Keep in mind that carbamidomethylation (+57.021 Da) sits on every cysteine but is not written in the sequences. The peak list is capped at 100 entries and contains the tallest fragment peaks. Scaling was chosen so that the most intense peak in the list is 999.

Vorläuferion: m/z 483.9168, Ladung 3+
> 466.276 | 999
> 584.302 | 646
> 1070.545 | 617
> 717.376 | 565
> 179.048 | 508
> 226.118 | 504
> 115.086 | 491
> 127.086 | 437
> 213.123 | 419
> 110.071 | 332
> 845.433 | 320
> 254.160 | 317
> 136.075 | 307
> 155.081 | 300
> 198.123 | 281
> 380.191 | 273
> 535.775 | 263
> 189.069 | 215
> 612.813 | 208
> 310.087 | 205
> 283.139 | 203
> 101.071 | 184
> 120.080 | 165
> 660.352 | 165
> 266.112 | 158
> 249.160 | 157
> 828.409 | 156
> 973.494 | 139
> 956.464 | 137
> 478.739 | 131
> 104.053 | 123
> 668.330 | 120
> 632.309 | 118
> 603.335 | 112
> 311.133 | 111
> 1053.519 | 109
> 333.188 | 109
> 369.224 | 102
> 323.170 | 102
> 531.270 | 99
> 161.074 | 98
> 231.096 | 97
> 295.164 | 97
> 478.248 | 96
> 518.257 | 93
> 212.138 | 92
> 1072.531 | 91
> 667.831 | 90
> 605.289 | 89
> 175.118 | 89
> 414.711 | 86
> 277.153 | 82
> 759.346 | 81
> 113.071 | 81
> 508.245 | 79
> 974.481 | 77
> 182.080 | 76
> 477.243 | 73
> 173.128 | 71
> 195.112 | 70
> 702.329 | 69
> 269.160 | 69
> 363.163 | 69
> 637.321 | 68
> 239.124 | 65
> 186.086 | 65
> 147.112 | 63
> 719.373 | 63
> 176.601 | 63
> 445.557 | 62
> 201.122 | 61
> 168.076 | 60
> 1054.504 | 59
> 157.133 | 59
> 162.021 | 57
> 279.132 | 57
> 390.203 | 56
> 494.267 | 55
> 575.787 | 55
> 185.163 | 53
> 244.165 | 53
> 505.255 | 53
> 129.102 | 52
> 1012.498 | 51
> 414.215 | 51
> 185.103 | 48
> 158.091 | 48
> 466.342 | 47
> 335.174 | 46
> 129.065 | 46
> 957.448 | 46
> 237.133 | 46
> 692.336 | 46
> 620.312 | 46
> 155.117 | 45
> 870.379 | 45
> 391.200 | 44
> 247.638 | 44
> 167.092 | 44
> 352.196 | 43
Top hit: no peptide assigned

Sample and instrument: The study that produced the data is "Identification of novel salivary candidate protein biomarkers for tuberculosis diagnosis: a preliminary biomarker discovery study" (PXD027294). The sample derives from Homo sapiens. The sample: material: saliva. The proteins were cleaved with trypsin. Instrument used: Q Exactive. Fragmentation used: HCD.